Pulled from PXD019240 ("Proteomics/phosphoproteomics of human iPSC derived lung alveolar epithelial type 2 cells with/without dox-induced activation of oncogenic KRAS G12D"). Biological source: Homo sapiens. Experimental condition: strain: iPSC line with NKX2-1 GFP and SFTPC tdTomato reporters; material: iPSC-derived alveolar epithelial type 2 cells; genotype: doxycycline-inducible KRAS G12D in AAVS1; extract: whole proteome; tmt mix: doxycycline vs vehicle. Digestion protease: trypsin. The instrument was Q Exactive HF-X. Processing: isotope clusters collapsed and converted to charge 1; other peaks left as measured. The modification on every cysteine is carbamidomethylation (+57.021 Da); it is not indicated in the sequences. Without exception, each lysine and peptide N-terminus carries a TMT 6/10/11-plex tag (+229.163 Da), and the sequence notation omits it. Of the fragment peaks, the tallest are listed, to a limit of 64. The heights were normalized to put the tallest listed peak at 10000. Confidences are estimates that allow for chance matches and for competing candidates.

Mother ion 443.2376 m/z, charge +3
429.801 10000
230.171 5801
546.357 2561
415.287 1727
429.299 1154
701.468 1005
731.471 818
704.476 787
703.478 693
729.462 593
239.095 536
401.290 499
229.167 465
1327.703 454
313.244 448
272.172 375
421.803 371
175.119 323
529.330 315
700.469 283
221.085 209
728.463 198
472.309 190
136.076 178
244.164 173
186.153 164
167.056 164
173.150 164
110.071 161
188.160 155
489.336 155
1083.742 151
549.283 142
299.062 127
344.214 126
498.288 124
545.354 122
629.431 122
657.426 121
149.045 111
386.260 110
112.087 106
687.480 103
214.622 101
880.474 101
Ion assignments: 175.119 y1; 549.283 y4; 880.474 b5; 498.288 b2-NH3; 1327.703 p; 112.087 imm(R-NH3); 136.076 imm(Y); 230.171 tag ion
Sequence: REYTTICR - 0.90
Molecular formula: C53[13C]4H95N16[15N]O17S
Monoisotopic mass: 1326.6917 Da
Protein's organism: Homo sapiens
Neutral mass: 1326.691 Da